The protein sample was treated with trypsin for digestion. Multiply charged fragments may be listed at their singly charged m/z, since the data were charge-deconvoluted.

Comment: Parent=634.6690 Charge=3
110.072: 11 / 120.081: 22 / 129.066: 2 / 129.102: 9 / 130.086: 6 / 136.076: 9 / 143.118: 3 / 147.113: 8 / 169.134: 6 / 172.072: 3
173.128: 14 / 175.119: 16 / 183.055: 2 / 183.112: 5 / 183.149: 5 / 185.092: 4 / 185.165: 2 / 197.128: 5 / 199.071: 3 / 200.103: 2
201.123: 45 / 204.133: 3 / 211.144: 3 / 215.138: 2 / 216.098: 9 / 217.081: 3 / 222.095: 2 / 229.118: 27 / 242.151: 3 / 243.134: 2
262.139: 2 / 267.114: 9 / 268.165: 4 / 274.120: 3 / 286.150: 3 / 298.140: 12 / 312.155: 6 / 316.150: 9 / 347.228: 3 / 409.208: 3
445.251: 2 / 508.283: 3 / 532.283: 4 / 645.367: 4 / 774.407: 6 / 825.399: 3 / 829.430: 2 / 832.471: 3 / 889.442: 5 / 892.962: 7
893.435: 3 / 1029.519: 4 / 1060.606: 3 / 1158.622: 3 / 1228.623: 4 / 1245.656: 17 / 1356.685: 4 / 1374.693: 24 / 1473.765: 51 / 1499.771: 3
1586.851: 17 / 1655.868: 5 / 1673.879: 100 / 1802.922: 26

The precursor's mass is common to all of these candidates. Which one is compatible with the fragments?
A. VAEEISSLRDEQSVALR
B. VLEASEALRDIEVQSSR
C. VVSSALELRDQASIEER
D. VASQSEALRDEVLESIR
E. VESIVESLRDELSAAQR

Result: E, VESIVESLRDELSAAQR. Match counts for b and y ions: 3 for A, 2 for B, 3 for C, 2 for D and 15 for E.

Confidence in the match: firm
Identified fragments:
ion	m/z
y1	175.12
y4	445.25
y5	532.28
y6	645.37
y7	774.41
y8	889.44
y10	1158.62
y11	1245.66
y12	1374.69
y13	1473.77
y14	1586.85
y15	1673.88
y16	1802.92
b2	229.12
b3	316.15
y2-NH3	286.15
y11-NH3	1228.62
y12-H2O	1356.69
y15-H2O	1655.87
y16-H2O++	892.96
b3-H2O	298.14
a2	201.12
ES-H2O internal	199.07
AQ internal	200.10
EL-CO internal	215.14
ES internal	217.08
EL internal	243.13